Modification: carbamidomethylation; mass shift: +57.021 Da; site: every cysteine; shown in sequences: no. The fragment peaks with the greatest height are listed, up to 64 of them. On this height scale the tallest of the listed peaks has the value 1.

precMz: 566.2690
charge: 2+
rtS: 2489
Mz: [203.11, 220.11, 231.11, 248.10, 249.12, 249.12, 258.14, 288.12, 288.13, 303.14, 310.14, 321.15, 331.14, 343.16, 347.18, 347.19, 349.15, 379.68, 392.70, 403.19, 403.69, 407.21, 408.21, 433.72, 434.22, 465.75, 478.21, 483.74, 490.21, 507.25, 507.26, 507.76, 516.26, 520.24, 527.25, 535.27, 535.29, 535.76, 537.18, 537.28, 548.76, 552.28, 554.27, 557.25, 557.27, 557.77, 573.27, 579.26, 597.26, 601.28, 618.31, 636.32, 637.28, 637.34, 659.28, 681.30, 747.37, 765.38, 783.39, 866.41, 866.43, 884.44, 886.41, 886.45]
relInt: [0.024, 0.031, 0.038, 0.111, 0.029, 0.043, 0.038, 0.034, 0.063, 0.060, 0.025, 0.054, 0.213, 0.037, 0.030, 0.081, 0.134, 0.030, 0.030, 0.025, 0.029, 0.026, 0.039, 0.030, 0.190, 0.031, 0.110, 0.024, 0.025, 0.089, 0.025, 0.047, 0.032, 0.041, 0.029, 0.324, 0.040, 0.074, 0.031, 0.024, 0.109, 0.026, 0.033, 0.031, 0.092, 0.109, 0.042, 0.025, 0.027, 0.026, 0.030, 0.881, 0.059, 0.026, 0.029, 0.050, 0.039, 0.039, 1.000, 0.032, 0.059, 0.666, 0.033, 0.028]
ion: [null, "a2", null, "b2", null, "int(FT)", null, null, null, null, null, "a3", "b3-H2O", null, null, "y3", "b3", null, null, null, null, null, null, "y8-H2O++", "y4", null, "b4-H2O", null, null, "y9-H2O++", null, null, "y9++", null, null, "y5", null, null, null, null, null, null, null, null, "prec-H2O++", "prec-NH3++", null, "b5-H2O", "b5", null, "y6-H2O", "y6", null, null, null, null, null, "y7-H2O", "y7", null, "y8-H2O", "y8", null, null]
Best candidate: [+43.0058]-GFTFTTSAEK
Confidence in the match: very likely
Share of listed intensity explained: 74%
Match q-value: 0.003
Protein match: Actin, cytoplasmic 2 (NEF87_003313, A0ABY6HUK8)
Protein positions: 200-209
Species: Candidatus Lokiarchaeum

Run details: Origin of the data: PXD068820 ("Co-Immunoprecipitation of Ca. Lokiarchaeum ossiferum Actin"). The biological source of the sample is Candidatus Lokiarchaeum ossiferum. The sample: material: formaldehyde-crosslinked cell lysate; treatment: anti-Lokiactin antibody pull-down; extract: immunoprecipitation, on-bead digest. Protease used: trypsin. Data acquired on timsTOF HT.